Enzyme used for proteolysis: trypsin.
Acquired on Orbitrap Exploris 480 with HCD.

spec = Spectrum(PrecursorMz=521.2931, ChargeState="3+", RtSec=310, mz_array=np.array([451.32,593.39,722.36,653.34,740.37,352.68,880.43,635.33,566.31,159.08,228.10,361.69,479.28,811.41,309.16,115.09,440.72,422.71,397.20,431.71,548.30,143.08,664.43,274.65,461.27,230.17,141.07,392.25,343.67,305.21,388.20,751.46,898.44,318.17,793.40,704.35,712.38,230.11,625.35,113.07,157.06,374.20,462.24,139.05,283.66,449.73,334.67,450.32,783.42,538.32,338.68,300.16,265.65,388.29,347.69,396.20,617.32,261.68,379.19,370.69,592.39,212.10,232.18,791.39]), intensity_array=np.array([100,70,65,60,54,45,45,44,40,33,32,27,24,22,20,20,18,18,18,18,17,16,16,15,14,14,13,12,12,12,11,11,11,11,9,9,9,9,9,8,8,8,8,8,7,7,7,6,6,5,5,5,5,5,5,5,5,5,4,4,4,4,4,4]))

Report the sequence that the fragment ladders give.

The precursor at m/z 521.2931, charge 3+, has a neutral mass of 1560.857 Da.

y series, C-terminal end first, starting from the mass of water plus a proton (19.018):
y1 451.32: +432.30 = K(+304.21)
y3 593.39: +142.07 = possibly A + A
y4 664.43: +71.04 = A
y5 751.46: +87.03 = S
From the end of the y ladder to the whole peptide (MH+): 810.40 = a stretch of undetermined residues

b series read N-terminus first; origin at a proton (1.007):
b1 392.25: +391.24 = S with the terminal +304.21
b2 479.28: +87.03 = S
b3 566.31: +87.03 = S
b4 653.34: +87.03 = S
b5 740.37: +87.03 = S
b6 811.41: +71.04 = A
b7 898.44: +87.03 = S

That gives [TMTpro]-SSSSSASA[142.07 Da]K[TMTpro]; these steps do not settle the rest.

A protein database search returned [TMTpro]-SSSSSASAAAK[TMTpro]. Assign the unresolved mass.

AA accounts for the 142.07 gap (calc. 142.074).
The peptide's calculated mass is 1560.860 Da.

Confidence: 0.99
What each peak is: y1 at 451.32; y2^2+ at 261.68; y3 at 593.39; y4 at 664.43; y5 at 751.46; b1 at 392.25; b2 at 479.28; b3 at 566.31; b4 at 653.34; b5 at 740.37; b6 at 811.41; b7 at 898.44; b2-18 at 461.27; b3-18 at 548.30; b4-18 at 635.33; b5-18 at 722.36; b6-18 at 793.40; b7-18 at 880.43; a3 at 538.32; a4 at 625.35; a5 at 712.38; a6 at 783.42; internal AA-28 at 115.09; internal SA-18 at 141.07; internal AA at 143.08; internal SA at 159.08; internal ASA-18 at 212.10; internal ASA at 230.11; cleaved tag at 305.21